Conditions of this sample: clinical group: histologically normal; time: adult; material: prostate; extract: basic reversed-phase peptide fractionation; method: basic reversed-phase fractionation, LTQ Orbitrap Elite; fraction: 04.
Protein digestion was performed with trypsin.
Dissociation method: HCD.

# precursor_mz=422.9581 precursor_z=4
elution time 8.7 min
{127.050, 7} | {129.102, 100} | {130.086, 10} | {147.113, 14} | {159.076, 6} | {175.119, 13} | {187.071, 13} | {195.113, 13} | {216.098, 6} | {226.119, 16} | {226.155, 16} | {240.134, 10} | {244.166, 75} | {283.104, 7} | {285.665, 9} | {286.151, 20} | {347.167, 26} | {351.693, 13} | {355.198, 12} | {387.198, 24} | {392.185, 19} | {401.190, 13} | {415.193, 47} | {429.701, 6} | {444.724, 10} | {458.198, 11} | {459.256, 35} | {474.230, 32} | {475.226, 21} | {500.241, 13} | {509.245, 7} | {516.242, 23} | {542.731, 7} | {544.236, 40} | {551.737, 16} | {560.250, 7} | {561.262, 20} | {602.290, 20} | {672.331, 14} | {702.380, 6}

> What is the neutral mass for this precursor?
Mass (neutral) 1687.803 Da, computed as (m/z − 1.00728) × 4.

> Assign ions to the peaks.
ion	m/z
y1-18	129.102
y1-17	130.086
y1	147.113
EG-28 internal	159.076
EG internal	187.071
SQ internal	216.098
QP internal	226.119
y2-18	226.155
y2	244.166
y5-17^2	285.665
b2	286.151
y6^2	351.693
y3-17	355.198
a3	387.198
b6-18^2	392.185
b6^2	401.190
b3	415.193
b7^2	429.701
y8^2	444.724
y4	459.256
y9-18^2	500.241
y9^2	509.245
a4	516.242
b9-18^2	542.731
b4	544.236
b9^2	551.737
b5	672.331
y6	702.380

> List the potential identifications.
REEEKEGEDKSQPK
Reliability: confident

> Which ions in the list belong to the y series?
y1, y2, y4, y6, y8 and y9.

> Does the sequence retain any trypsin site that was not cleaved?
3, located after R1, K5 and K10.